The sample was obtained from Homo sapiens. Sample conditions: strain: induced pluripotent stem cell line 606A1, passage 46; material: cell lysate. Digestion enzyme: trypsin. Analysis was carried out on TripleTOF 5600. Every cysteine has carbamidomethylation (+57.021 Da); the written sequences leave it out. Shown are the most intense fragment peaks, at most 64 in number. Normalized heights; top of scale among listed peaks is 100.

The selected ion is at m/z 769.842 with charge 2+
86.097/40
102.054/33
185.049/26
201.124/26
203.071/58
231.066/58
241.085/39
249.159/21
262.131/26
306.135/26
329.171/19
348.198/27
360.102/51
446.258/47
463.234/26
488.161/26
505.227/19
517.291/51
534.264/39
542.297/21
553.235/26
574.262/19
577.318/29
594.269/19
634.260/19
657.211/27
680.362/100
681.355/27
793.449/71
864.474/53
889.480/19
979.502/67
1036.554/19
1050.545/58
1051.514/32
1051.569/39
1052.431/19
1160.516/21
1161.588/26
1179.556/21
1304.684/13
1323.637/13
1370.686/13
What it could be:
* DDEEADAIYAALDK [99%]
Mods: none | Theoretical neutral mass: 1537.6784 Da | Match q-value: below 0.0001 | Measured neutral mass: 1537.669 Da
Identified fragments: 446.26 is y4, 517.29 is y5, 680.36 is y6, 793.45 is y7, 864.47 is y8, 979.50 is y9, 1050.55 is y10, 231.07 is b2, 360.10 is b3, 1161.59 is y11-H2O, 657.21 is b6-H2O, 86.10 is immonium L/I, 102.05 is immonium E